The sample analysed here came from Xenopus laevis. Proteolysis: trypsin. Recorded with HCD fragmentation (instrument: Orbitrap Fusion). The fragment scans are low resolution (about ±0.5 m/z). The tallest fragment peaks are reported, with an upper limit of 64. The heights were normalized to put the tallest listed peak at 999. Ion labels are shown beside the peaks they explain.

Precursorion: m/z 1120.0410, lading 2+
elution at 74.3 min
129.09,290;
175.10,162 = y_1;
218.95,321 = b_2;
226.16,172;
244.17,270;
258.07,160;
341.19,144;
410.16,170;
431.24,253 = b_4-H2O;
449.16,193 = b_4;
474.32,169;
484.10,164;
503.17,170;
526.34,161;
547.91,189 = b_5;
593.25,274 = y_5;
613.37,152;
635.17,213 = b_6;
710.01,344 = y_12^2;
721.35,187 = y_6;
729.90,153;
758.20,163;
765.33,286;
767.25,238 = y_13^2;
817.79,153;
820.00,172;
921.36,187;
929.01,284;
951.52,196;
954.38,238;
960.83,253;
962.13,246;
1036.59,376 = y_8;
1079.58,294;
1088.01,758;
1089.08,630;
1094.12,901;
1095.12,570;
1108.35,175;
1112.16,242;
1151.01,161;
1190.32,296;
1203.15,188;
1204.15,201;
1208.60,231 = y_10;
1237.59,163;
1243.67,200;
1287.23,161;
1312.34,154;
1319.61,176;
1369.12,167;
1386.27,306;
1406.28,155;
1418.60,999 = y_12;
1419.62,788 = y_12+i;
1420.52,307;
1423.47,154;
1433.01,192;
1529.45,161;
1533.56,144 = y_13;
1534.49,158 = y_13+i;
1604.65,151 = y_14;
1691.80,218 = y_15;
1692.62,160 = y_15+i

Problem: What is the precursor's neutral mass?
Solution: A neutral mass of 2238.067 Da follows from (m/z − 1.00728) × 2.

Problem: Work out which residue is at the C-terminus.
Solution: Residue: arginine (R).

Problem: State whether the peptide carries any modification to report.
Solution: Yes, the peptide is modified: oxidation on M1.

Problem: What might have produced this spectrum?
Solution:
1. M[+15.9949]ATEVSADPLGDEWKGYVVR [99%]

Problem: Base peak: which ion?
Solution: Assignment for m/z 1418.60: y_12, i.e. the last 12 residues (PLGDEWKGYVVR), charge 1+.

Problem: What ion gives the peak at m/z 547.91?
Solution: That peak, m/z 547.91, is b_5: the first 5 residues (MATEV), charge 1+.

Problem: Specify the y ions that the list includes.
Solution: y1, y5, y6, y8, y10, y12, y13, y14 and y15.

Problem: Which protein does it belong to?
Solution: 40S ribosomal protein S6 (rps6.L, Q7ZYU0), residues 32 to 51.